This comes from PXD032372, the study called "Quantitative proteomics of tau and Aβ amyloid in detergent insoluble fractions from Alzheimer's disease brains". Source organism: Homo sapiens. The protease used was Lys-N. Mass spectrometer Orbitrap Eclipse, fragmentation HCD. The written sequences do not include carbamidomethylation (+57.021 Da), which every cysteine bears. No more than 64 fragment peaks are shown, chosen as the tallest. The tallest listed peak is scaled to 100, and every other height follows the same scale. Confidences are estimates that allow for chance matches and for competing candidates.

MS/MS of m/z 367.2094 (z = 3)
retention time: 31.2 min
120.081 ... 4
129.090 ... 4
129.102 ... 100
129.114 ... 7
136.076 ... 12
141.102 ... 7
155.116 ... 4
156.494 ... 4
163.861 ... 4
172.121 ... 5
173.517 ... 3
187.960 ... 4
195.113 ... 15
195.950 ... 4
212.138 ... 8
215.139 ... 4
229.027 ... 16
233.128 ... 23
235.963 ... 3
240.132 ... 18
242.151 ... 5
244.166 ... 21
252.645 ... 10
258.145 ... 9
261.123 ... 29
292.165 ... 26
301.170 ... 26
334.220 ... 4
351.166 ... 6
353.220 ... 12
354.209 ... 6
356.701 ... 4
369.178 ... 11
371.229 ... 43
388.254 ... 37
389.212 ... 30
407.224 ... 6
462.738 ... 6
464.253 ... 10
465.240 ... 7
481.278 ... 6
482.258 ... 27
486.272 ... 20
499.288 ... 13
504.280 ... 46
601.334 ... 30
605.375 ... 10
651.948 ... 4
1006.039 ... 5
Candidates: {"KEIQPPYKP": "99%"}
PTMs: none
Molecular formula: C52H82N12O14
Theoretical neutral mass: 1098.6073 Da
Error: -0.9 ppm
Intensity explained: 55%
Precursor neutral mass: 1098.606 Da
Order not fixed by the main ion series: K1-E2, K8-P9
Peaks accounted for:
504.28	y4
371.23	b3
601.33	y5
261.12	internal PY
482.26	b4-NH3
301.17	y5++
292.17	internal YK
233.13	internal PY-CO
244.17	y2
486.27	y4-H2O
240.13	b2-H2O
195.11	internal PP
499.29	b4
353.22	b3-H2O
136.08	imm. Y
252.65	y4++
258.15	b2
481.28	b4-H2O
407.22	y3
242.15	internal IQ